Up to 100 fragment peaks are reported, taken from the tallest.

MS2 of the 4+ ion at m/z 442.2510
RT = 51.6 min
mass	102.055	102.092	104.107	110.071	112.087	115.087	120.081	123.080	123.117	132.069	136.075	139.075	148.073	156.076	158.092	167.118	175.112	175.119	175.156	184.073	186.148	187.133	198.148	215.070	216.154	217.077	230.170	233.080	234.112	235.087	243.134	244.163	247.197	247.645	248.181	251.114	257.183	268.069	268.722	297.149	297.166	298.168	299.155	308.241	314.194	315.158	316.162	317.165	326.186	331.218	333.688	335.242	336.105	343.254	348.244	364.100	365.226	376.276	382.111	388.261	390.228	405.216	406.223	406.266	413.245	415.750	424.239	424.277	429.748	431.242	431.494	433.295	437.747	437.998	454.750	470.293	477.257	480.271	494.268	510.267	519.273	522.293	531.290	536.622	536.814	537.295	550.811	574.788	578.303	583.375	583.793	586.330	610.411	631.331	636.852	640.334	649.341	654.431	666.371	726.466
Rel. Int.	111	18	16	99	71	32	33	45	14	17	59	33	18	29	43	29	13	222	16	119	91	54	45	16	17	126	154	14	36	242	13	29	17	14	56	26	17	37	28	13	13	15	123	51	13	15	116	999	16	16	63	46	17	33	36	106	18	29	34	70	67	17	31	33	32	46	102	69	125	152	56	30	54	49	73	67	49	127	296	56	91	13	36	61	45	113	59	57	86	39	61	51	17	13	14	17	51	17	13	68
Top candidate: [TMT6plex]-TRLEQ[Deamidated]EIATYRR, firm, 99%
Chemical formula: C73[13C]4H129N22[15N]O24
Calculated mass: 1764.9685 Da
Precursor error: +3.6 ppm
Matched intensity: 35%
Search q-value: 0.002
Measured neutral mass: 1764.975 Da
Order not fixed by the main ion series: Y10-R11
Annotated peaks: 175.12 = y(1), 247.65 = y(3)++, 298.17 = y(4)++, 666.37 = y(5), 333.69 = y(5)++, 390.23 = y(6)++, 454.75 = y(7)++, 519.27 = y(8)++, 583.79 = y(9)++, 640.33 = y(10)++, 331.22 = b(1), 244.16 = b(2)++, 365.23 = b(4)++, 429.75 = b(5)++, 494.27 = b(6)++, 550.81 = b(7)++, 586.33 = b(8)++, 636.85 = b(9)++, 531.29 = b(11)+++, 158.09 = y(1)-NH3, 314.19 = y(2)-NH3, 477.26 = y(3)-NH3, 578.30 = y(4)-NH3, 649.34 = y(5)-NH3, 510.27 = y(8)-H2O++, 574.79 = y(9)-H2O++, 631.33 = y(10)-H2O++, 470.29 = b(2)-NH3, 583.38 = b(3)-NH3, 437.75 = parent-H2O++++, 102.06 = imm. E, 112.09 = imm. R-NH3, 136.08 = imm. Y, 230.17 = intact tag, 438.00 = parent-H2O++++ M+1

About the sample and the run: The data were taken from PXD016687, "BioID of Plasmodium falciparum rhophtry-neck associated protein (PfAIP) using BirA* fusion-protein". Sample source (organism): Plasmodium falciparum. Schizont-stage infected erythrocytes purified, lysed; streptavidin pull-down of biotinylated proteins, on-bead trypsin digestion, TMT6plex labelling and pooling; nanoLC C18 (HSS T3), Q Exactive Plus, positive DDA. The sample: material: schizont-infected erythrocytes; genotype: PfAIP-2xFKBP-GFP with mCherry-FRB-BirA* ligase; extract: streptavidin enrichment of biotinylated proteins; method: TMT labelling, nanoLC-MS/MS Q Exactive Plus, positive DDA; mixed samples: rapalog-treated and untreated. Protease: trypsin.